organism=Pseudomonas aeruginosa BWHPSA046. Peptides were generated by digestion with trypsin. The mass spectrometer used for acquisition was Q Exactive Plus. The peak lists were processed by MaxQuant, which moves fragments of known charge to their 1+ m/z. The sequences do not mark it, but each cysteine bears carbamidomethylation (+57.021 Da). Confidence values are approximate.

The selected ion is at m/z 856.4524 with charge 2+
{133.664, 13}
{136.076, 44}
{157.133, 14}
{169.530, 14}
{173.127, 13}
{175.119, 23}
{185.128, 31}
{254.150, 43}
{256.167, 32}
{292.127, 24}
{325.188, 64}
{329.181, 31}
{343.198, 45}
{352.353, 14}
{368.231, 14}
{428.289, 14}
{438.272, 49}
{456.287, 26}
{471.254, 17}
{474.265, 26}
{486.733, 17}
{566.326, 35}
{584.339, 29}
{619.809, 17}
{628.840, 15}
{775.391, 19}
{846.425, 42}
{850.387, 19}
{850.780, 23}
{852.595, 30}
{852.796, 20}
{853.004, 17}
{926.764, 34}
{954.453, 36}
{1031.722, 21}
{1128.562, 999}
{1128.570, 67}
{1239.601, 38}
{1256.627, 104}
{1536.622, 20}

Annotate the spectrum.
175.12 → y1
474.27 → y4
775.39 → y7
846.43 → y8
1128.56 → y11
1256.63 → y12
185.13 → b2
256.17 → b3
343.20 → b4
456.29 → b5
584.34 → b6
1239.60 → y12-NH3
619.81 → y12-H2O²⁺
325.19 → b4-H2O
438.27 → b5-H2O
566.33 → b6-H2O
157.13 → a2
329.18 → int(SLQ)

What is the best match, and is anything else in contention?
ALASLQPGQATAEAVER (confidence 99%)

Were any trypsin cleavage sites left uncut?
Count: 0.